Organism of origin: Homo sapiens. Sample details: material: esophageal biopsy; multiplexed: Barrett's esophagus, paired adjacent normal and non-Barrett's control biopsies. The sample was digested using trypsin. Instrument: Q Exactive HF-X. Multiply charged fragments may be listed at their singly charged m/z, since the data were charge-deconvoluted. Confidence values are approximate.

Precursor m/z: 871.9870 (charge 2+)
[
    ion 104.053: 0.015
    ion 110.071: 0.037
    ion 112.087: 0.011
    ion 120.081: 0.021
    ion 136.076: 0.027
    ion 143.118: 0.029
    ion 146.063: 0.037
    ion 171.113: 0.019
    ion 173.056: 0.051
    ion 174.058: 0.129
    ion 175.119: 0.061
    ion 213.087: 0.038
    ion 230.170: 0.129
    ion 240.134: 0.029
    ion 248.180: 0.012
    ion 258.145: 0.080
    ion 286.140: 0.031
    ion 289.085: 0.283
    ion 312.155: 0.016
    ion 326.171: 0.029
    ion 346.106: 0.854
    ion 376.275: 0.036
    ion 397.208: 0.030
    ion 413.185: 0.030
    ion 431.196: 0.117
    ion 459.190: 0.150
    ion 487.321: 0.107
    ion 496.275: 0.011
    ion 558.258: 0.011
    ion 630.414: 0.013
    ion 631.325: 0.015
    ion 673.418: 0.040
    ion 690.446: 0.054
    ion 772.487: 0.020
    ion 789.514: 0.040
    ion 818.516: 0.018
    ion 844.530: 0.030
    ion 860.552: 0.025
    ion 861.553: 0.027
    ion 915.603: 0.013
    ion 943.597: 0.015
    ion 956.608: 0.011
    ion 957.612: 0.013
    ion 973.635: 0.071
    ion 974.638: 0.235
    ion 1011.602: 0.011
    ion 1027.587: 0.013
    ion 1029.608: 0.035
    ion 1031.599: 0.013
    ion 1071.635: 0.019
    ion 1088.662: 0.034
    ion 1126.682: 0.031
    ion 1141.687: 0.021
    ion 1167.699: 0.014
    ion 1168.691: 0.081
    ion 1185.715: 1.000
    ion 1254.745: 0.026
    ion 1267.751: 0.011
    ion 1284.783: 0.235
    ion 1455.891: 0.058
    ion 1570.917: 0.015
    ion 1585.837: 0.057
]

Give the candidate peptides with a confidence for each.
[Acetyl]-MDGIVPDIAVGTK[TMT6plex]R 0.99

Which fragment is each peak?
* 104.053 = imm(M)
* 112.087 = imm(R-NH3)
* 143.118 = GI-CO internal
* 146.063 = a1
* 171.113 = GI internal
* 173.056 = DG internal
* 174.058 = b1
* 175.119 = y1
* 213.087 = PD internal
* 230.170 = intact tag
* 240.134 = VGT-H2O internal
* 258.145 = VGT internal
* 286.140 = DGI internal
* 289.085 = b2
* 312.155 = VPD internal
* 326.171 = PDI internal
* 346.106 = b3
* 397.208 = PDIA internal
* 431.196 = a4
* 459.190 = b4
* 487.321 = y7++
* 496.275 = PDIAV internal
* 558.258 = b5
* 673.418 = y4-NH3
* 690.446 = y4
* 772.487 = y5-NH3
* 789.514 = y5
* 860.552 = y6
* 861.553 = y6 13C
* 956.608 = y7-NH3
* 957.612 = y7-NH3 13C
* 973.635 = y7
* 1071.635 = y8-NH3
* 1088.662 = y8
* 1167.699 = y9-H2O
* 1168.691 = y9-NH3
* 1185.715 = y9
* 1267.751 = y10-NH3
* 1284.783 = y10

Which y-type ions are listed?
y1, y4, y5, y6, y7, y8, y9 and y10.

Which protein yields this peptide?
Polypyrimidine tract-binding protein 1 (PTBP1, P26599), residues 1 to 14.

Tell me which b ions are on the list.
b1, b2, b3, b4 and b5.

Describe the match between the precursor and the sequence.
From the calculated m/z, 871.9872, an error of -0.3 ppm follows.